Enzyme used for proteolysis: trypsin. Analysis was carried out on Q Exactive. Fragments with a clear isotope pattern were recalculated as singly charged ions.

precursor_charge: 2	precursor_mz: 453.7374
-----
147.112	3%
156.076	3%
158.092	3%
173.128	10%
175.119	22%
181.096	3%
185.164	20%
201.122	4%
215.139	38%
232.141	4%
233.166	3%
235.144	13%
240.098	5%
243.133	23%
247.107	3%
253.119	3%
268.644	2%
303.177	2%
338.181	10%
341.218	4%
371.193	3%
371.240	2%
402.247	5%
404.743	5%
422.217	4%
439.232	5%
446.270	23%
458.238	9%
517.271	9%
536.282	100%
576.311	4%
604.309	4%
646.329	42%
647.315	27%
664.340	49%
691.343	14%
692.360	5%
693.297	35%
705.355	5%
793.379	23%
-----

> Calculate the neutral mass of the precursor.
Using (m/z − 1.00728) × 2, the mass is 905.460 Da.

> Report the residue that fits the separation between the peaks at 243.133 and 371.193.
The match is glutamine (Q): gap 128.060, residue mass 128.059.

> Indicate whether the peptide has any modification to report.
Negative.

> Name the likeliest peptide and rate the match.
LEQPTYR (confidence 0.99)

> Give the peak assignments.
y1 at 175.119 | y2 at 338.181 | y3 at 439.232 | y4 at 536.282 | y4^2+ at 268.644 | y5 at 664.340 | y6 at 793.379 | b2 at 243.133 | b3 at 371.193 | y1-17 at 158.092 | y5-18 at 646.329 | y5-17 at 647.315 | a2 at 215.139

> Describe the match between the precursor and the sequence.
The error is -0.5 ppm, given a calculated m/z of 453.7376.

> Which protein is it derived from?
Tight junction protein 1 (TJP1, Q07157), residues 1054 to 1060.

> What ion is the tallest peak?
m/z 536.282 is due to y4, that is, the last 4 residues (PTYR), charge 1+.

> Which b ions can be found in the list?
b2 and b3.